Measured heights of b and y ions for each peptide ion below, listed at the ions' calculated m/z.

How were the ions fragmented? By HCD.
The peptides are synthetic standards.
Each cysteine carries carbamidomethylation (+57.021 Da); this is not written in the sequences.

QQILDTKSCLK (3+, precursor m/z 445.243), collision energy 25
m/z: 147.113 | I: 2.9 y1
m/z: 257.124 | I: 3.8 b2
m/z: 260.197 | I: 0.7 y2
m/z: 318.181 | I: 4.2 y5++
m/z: 368.705 | I: 100.0 y6++
m/z: 420.228 | I: 1.4 y3
m/z: 426.218 | I: 35.4 y7++
m/z: 482.760 | I: 58.0 y8++
m/z: 507.260 | I: 26.4 y4
m/z: 539.302 | I: 35.5 y9++
m/z: 598.320 | I: 2.5 b5
m/z: 603.332 | I: 1.4 y10++
m/z: 635.354 | I: 3.0 y5
m/z: 736.402 | I: 5.0 y6
m/z: 851.429 | I: 8.0 y7
m/z: 964.513 | I: 1.2 y8

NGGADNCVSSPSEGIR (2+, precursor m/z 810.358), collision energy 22
m/z: 172.072 | I: 5.5 b2
m/z: 175.119 | I: 14.2 y1
m/z: 229.093 | I: 12.3 b3
m/z: 288.203 | I: 2.3 y2
m/z: 300.130 | I: 10.9 b4
m/z: 345.224 | I: 15.4 y3
m/z: 415.157 | I: 13.7 b5
m/z: 474.267 | I: 3.0 y4
m/z: 529.200 | I: 8.6 b6
m/z: 561.299 | I: 4.0 y5
m/z: 603.283 | I: 3.0 y11++
m/z: 658.352 | I: 78.4 y6
m/z: 689.231 | I: 7.4 b7
m/z: 696.315 | I: 5.2 y13++
m/z: 724.825 | I: 13.0 y14++
m/z: 745.384 | I: 45.4 y7
m/z: 753.336 | I: 13.1 y15++
m/z: 788.299 | I: 15.7 b8
m/z: 832.416 | I: 100.0 y8
m/z: 875.331 | I: 7.7 b9
m/z: 931.484 | I: 34.4 y9
m/z: 962.363 | I: 11.9 b10
m/z: 1091.515 | I: 23.1 y10
m/z: 1205.558 | I: 16.7 y11
m/z: 1275.491 | I: 5.1 b13
m/z: 1320.585 | I: 24.0 y12
m/z: 1391.622 | I: 3.3 y13
m/z: 1445.596 | I: 8.1 b15

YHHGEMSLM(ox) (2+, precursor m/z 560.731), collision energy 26
m/z: 166.053 | I: 100.0 y1
m/z: 279.137 | I: 27.0 y2
m/z: 301.130 | I: 15.2 b2
m/z: 366.169 | I: 8.7 y3
m/z: 421.666 | I: 10.4 b7++
m/z: 438.188 | I: 11.9 b3
m/z: 478.208 | I: 16.4 b8++
m/z: 479.199 | I: 3.9 y8++
m/z: 495.210 | I: 3.9 b4
m/z: 497.210 | I: 8.4 y4
m/z: 624.253 | I: 14.9 b5
m/z: 683.274 | I: 2.3 y6
m/z: 755.293 | I: 18.7 b6
m/z: 820.333 | I: 12.6 y7
m/z: 842.325 | I: 20.5 b7
m/z: 955.409 | I: 47.9 b8
m/z: 957.392 | I: 2.1 y8

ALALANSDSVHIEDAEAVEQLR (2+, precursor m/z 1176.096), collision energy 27
m/z: 175.119 | I: 33.3 y1
m/z: 256.166 | I: 42.9 b3
m/z: 369.250 | I: 19.1 b4
m/z: 416.262 | I: 25.8 y3
m/z: 545.304 | I: 45.5 y4
m/z: 715.410 | I: 42.9 y6
m/z: 915.489 | I: 86.2 y8
m/z: 956.456 | I: 30.9 y17++
m/z: 991.974 | I: 26.8 y18++
m/z: 1030.516 | I: 26.1 y9
m/z: 1048.516 | I: 23.2 y19++
m/z: 1079.548 | I: 44.4 b11
m/z: 1084.035 | I: 20.7 y20++
m/z: 1159.559 | I: 94.5 y10
m/z: 1192.632 | I: 55.4 b12
m/z: 1272.643 | I: 67.3 y11
m/z: 1409.702 | I: 100.0 y12
m/z: 1436.702 | I: 49.5 b14
m/z: 1508.770 | I: 20.9 y13
m/z: 1595.802 | I: 21.5 y14
m/z: 1806.887 | I: 17.3 b18
m/z: 1982.941 | I: 21.7 y18

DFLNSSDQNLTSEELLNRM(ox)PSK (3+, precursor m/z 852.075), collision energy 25
m/z: 263.103 | I: 100.0 b2
m/z: 331.198 | I: 6.2 y3
m/z: 376.187 | I: 38.0 b3
m/z: 490.230 | I: 9.4 b4
m/z: 577.262 | I: 8.1 b5
m/z: 710.859 | I: 8.0 y12++
m/z: 748.377 | I: 5.3 y6
m/z: 767.401 | I: 7.5 y13++
m/z: 824.422 | I: 31.4 y14++
m/z: 888.451 | I: 11.6 y15++
m/z: 945.965 | I: 20.5 y16++
m/z: 989.481 | I: 58.8 y17++
m/z: 1032.997 | I: 65.0 y18++
m/z: 1090.018 | I: 91.1 y19++
m/z: 1146.560 | I: 28.7 y20++

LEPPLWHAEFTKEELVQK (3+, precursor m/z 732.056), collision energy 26
m/z: 147.113 | I: 4.7 y1
m/z: 243.134 | I: 27.0 b2
m/z: 275.171 | I: 4.2 y2
m/z: 374.240 | I: 1.3 y3
m/z: 487.324 | I: 1.2 y4
m/z: 616.366 | I: 1.7 y5
m/z: 661.332 | I: 1.1 b11++
m/z: 661.354 | I: 1.1 y11++
m/z: 729.883 | I: 3.7 y12++
m/z: 745.409 | I: 5.2 y6
m/z: 822.923 | I: 3.2 y13++
m/z: 873.504 | I: 1.4 y7
m/z: 879.465 | I: 3.5 y14++
m/z: 927.991 | I: 24.7 y15++
m/z: 976.517 | I: 100.0 y16++
m/z: 1250.663 | I: 1.6 y10

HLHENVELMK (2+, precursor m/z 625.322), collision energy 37
m/z: 147.113 | I: 71.8 y1
m/z: 251.150 | I: 100.0 b2
m/z: 278.153 | I: 25.3 y2
m/z: 316.151 | I: 20.3 b5++
m/z: 365.685 | I: 24.2 b6++
m/z: 430.206 | I: 38.1 b7++
m/z: 730.363 | I: 33.8 b6
m/z: 859.406 | I: 29.7 b7
m/z: 999.493 | I: 28.1 y8

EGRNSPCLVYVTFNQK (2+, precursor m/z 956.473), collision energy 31
m/z: 147.113 | I: 12.8 y1
m/z: 275.171 | I: 22.9 y2
m/z: 343.172 | I: 6.7 b3
m/z: 389.214 | I: 52.2 y3
m/z: 457.215 | I: 8.4 b4
m/z: 457.711 | I: 12.9 b8++
m/z: 507.245 | I: 24.5 b9++
m/z: 536.283 | I: 34.6 y4
m/z: 544.247 | I: 11.8 b5
m/z: 588.777 | I: 19.8 b10++
m/z: 637.330 | I: 63.5 y5
m/z: 688.835 | I: 10.3 b12++
m/z: 736.399 | I: 25.3 y6
m/z: 801.331 | I: 6.4 b7
m/z: 819.391 | I: 3.3 b14++
m/z: 883.420 | I: 17.8 b15++
m/z: 891.951 | I: 15.2 y15++
m/z: 899.462 | I: 52.7 y7
m/z: 914.415 | I: 28.8 b8
m/z: 998.531 | I: 9.4 y8
m/z: 1013.483 | I: 100.0 b9
m/z: 1111.615 | I: 2.4 y9
m/z: 1176.547 | I: 48.3 b10
m/z: 1275.615 | I: 57.7 b11
m/z: 1368.698 | I: 6.7 y11
m/z: 1376.663 | I: 25.8 b12
m/z: 1523.731 | I: 15.9 b13
m/z: 1637.774 | I: 13.0 b14

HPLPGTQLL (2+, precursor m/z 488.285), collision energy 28
m/z: 132.102 | I: 29.0 y1
m/z: 235.119 | I: 9.0 b2
m/z: 245.186 | I: 26.6 y2
m/z: 302.166 | I: 6.4 b6++
m/z: 348.203 | I: 10.5 b3
m/z: 366.195 | I: 3.9 b7++
m/z: 422.737 | I: 3.5 b8++
m/z: 502.277 | I: 8.5 b5
m/z: 603.325 | I: 10.9 b6
m/z: 628.366 | I: 2.7 y6
m/z: 731.383 | I: 100.0 b7
m/z: 844.468 | I: 23.7 b8

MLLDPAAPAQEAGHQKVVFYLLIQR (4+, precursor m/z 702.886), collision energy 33
m/z: 175.119 | I: 8.8 y1
m/z: 245.132 | I: 79.1 b2
m/z: 303.178 | I: 7.1 y2
m/z: 358.216 | I: 12.4 b3
m/z: 416.262 | I: 13.0 y3
m/z: 473.243 | I: 16.8 b4
m/z: 529.346 | I: 17.4 y4
m/z: 639.900 | I: 1.6 y10++
m/z: 641.333 | I: 2.2 b6
m/z: 642.430 | I: 16.1 y5
m/z: 699.725 | I: 18.0 y18+++
m/z: 712.370 | I: 5.9 b7
m/z: 723.404 | I: 11.0 y19+++
m/z: 747.083 | I: 2.3 y20+++
m/z: 779.434 | I: 38.4 y21+++
m/z: 800.970 | I: 4.7 y13++
m/z: 805.493 | I: 15.7 y6
m/z: 836.488 | I: 6.8 y14++
m/z: 901.010 | I: 6.7 y15++
m/z: 952.561 | I: 22.8 y7
m/z: 965.039 | I: 4.8 y16++
m/z: 1000.557 | I: 9.9 y17++
m/z: 1049.084 | I: 100.0 y18++
m/z: 1051.630 | I: 15.0 y8
m/z: 1084.602 | I: 21.0 y19++
m/z: 1120.121 | I: 11.0 y20++
m/z: 1150.698 | I: 7.8 y9
m/z: 1168.647 | I: 6.7 y21++
m/z: 1278.793 | I: 5.4 y10

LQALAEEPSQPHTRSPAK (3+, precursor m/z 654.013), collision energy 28
m/z: 147.113 | I: 2.4 y1
m/z: 242.150 | I: 34.3 b2
m/z: 313.187 | I: 21.1 b3
m/z: 315.203 | I: 2.3 y3
m/z: 426.271 | I: 2.4 b4
m/z: 447.251 | I: 1.2 y8++
m/z: 603.323 | I: 17.9 y11++
m/z: 667.844 | I: 9.7 y12++
m/z: 732.365 | I: 19.9 y13++
m/z: 755.393 | I: 1.0 b7
m/z: 767.884 | I: 43.4 y14++
m/z: 824.426 | I: 34.4 y15++
m/z: 859.945 | I: 100.0 y16++
m/z: 893.495 | I: 7.6 y8
m/z: 907.463 | I: 0.9 b17++
m/z: 923.974 | I: 2.7 y17++
m/z: 1205.639 | I: 3.5 y11